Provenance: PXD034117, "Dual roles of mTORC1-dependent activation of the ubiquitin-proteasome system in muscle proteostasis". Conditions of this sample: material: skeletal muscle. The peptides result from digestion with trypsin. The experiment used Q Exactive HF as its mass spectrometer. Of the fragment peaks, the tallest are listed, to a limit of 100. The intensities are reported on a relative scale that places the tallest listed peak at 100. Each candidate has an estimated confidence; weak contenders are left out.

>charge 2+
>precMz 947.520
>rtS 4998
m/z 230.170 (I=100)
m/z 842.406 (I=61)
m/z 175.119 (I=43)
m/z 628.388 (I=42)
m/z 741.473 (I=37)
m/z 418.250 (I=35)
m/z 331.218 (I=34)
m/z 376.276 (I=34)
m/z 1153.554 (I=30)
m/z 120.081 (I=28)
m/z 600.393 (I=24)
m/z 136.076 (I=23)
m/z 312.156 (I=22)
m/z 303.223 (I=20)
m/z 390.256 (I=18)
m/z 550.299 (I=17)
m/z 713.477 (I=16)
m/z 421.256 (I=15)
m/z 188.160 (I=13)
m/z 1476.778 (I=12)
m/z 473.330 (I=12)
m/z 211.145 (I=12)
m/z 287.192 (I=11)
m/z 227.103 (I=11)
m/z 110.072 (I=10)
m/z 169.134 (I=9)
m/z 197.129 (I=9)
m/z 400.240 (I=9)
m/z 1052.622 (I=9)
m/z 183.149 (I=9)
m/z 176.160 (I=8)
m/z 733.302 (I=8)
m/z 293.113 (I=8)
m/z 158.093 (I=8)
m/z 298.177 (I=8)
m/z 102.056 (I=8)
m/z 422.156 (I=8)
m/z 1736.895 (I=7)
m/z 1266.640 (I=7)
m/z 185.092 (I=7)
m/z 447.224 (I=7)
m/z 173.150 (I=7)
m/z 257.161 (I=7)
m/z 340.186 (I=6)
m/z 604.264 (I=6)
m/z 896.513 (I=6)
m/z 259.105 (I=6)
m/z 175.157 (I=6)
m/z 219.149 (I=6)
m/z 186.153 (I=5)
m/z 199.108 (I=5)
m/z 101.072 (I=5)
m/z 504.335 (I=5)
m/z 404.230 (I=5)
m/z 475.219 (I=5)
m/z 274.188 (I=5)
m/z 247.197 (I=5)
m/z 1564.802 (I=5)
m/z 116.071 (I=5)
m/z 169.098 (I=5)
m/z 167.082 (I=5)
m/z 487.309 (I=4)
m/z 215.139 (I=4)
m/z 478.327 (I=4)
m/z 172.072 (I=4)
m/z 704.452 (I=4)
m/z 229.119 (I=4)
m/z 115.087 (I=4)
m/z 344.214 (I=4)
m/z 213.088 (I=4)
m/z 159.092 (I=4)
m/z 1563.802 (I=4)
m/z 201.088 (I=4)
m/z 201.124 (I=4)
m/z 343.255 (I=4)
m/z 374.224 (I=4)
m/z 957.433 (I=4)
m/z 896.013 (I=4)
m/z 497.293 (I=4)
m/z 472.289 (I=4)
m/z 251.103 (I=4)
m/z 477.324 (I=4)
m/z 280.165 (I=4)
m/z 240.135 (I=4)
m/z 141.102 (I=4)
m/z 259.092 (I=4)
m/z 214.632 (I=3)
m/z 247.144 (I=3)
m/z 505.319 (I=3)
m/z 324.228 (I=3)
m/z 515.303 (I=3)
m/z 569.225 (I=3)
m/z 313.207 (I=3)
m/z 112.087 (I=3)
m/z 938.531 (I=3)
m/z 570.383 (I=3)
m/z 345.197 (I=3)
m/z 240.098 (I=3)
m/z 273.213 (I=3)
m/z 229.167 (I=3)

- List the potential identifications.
  (+229.16)-TSPLLPVDYEEFVR (99%)

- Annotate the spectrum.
  y1: 175.119
y2: 274.188
y3: 421.256
y4: 550.299
y6: 842.406
y7: 957.433
y9: 1153.554
y10: 1266.640
y12: 1476.778
y13: 1563.802
b1: 331.218
b2: 418.250
b3: 515.303
b4: 628.388
b5: 741.473
b8: 1052.622
y1-NH3: 158.093
y2-NH3: 257.161
y3-NH3: 404.230
b2-H2O: 400.240
b3-H2O: 497.293
a1: 303.223
a2: 390.256
a3: 487.309
a4: 600.393
a5: 713.477
int SP-H2O: 167.082
int PV-CO: 169.134
int PL-CO: 183.149
int SP: 185.092
int PV: 197.129
int PL: 211.145
int FV-CO: 219.149
int FV: 247.144
int EE: 259.092
int SPL-H2O: 280.165
int YE: 293.113
int SPL: 298.177
int PVD: 312.156
int PLL: 324.228
int YEE: 422.156
int PVDY: 475.219
int YEEF: 569.225
int PVDYE: 604.264
int PVDYEE: 733.302
imm. E: 102.056
imm. R-NH3: 112.087
imm. F: 120.081
imm. Y: 136.076
intact tag: 230.170
y13 iso1: 1564.802